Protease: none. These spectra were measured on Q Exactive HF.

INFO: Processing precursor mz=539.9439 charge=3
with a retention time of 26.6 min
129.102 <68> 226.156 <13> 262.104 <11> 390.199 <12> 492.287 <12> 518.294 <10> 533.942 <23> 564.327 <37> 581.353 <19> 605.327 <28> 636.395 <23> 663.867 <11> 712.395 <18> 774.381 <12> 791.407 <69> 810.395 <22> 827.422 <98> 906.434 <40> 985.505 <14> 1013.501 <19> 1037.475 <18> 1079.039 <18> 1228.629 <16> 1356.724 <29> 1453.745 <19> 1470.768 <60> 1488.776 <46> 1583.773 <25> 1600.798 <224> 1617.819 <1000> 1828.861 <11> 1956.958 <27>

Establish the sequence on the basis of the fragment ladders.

Converting the precursor at m/z 539.9439 (3+) to neutral mass gives 1616.810 Da.

The y series goes from the C-terminus, and its starting value is water plus a proton (19.018):
y2 262.104: +243.086 = maybe D + Q, or E + N, or G + W; order not shown
y3 390.199: +128.095 = K
y4 518.294: +128.095 = K
y5 605.327: +87.033 = S
y6 791.407: +186.080 = W
y7 906.434: +115.027 = D
y8 1037.475: +131.041 = M
Subtracting the last y ion from MH+: 580.34 = unidentified residues

b ladder (N-terminus first), start = proton (1.007):
b? 581.353: +580.346 = unidentified residues
b? 712.395: +131.042 = M
b? 827.422: +115.027 = D
b? 1013.501: +186.079 = W
b? 1228.629: +215.128 = maybe K + S; order not shown
b? 1356.724: +128.095 = K
b? 1470.768: +114.044 = N
Going from the last b ion to the whole peptide (MH+ minus water): 129.04 = E

What the steps support is (580.346 Da)MDWSKKNE; they leave the rest open.

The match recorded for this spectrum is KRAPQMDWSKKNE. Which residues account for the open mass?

580.346 = KRAPQ (calculated 580.345)
Calculated mass 1616.809 Da; observed 1616.810 Da.

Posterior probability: 0.99
Identified fragments: 262.104 y2, 390.199 y3, 518.294 y4, 605.327 y5, 791.407 y6, 906.434 y7, 1037.475 y8, 581.353 b5, 712.395 b6, 827.422 b7, 1013.501 b8, 1228.629 b10, 1356.724 b11, 1470.768 b12, 774.381 y6-NH3, 564.327 b5-NH3, 810.395 b7-NH3, 1453.745 b12-NH3, 985.505 a8, 533.942 p-H2O^3+, 1617.819 p